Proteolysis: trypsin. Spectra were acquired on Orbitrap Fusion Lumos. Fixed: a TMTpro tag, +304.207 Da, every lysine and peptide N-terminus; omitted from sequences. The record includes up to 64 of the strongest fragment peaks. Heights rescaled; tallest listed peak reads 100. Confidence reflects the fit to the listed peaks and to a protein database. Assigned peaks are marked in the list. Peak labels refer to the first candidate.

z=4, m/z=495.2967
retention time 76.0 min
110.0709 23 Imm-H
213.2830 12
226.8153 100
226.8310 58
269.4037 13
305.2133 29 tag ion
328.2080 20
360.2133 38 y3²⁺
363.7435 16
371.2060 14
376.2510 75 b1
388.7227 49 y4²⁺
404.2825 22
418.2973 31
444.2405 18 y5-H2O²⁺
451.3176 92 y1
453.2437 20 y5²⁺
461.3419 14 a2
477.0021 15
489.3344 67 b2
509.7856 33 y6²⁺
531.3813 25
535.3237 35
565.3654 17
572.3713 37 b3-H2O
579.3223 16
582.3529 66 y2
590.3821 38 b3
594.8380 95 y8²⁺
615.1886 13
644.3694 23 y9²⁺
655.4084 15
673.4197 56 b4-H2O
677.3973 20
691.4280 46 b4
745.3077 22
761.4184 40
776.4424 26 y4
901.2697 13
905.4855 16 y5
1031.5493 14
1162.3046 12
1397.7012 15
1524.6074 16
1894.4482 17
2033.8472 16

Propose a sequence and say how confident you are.
ALTTVGIIEGHMK
Chance of being right: 99%

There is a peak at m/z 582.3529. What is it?
The peak at m/z 582.3529 belongs to y2, i.e. the last 2 residues (MK), charge 1+.

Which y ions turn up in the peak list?
y1, y2, y3, y4, y5, y6, y8 and y9.

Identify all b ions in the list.
b1, b2, b3 and b4.